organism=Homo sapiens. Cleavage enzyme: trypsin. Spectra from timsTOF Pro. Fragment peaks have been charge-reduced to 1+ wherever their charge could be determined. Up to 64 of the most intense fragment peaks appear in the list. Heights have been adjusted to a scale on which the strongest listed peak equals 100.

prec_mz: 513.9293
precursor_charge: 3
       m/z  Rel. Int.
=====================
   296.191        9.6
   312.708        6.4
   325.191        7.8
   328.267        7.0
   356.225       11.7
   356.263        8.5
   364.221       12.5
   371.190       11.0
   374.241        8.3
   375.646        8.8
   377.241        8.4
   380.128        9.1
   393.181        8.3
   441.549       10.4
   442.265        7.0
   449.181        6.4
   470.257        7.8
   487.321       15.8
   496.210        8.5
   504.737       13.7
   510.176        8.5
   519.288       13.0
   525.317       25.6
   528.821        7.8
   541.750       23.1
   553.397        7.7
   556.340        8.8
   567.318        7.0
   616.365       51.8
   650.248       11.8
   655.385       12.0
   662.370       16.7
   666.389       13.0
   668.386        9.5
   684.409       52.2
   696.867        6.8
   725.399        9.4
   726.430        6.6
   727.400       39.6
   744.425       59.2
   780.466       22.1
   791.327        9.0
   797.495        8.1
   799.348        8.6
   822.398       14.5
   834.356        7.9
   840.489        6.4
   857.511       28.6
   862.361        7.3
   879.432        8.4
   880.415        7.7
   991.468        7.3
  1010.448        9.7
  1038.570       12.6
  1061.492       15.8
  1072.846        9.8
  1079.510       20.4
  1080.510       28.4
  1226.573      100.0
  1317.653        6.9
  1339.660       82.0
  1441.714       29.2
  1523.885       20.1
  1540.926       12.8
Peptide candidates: {"VTIFAEGC(+57.02)HGHLAK": "99%"}
Monoisotopic mass: 1538.7664 Da
Error: -0.2 ppm
Share of listed intensity explained: 28%
Backbone bonds with an ion: 8 of 13
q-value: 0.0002
From protein: Electron transfer flavoprotein-ubiquinone oxidoreductase, mitochondrial (ETFDH, Q16134)
Location: 241-254
Protein's organism: Homo sapiens
Precursor neutral mass: 1538.766 Da
Residues whose order the peaks leave open: V1-T2, G10-K14
Ions assigned: y5 525.317; y6 662.370; y7 822.398; y8 879.432; y9(2+) 504.737; y10 1079.510; y11 1226.573; y12 1339.660; y10-H2O 1061.492